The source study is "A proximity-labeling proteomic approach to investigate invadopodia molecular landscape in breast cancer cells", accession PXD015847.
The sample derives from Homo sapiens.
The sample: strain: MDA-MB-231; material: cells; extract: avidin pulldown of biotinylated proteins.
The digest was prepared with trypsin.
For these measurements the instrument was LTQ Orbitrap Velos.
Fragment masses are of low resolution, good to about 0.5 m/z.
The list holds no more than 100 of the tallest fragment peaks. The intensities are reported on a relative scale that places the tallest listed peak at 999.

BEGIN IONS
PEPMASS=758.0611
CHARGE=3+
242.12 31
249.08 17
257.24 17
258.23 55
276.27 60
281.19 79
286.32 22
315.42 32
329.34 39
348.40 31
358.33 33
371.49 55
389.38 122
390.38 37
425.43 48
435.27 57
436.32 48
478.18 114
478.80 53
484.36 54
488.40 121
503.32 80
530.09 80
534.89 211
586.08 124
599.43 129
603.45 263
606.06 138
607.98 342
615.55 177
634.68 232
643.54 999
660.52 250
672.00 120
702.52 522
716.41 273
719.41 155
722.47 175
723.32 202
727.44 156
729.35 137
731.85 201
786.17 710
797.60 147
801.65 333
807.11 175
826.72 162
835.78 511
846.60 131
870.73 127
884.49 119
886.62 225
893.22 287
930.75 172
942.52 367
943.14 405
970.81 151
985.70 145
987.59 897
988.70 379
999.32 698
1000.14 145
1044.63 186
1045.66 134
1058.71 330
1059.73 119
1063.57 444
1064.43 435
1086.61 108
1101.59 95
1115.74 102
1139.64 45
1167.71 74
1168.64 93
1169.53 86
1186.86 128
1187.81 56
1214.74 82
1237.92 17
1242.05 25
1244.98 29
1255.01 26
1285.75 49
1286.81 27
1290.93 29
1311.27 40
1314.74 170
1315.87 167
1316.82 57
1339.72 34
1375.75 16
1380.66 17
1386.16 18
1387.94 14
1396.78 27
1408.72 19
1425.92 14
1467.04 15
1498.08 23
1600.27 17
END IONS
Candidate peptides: none found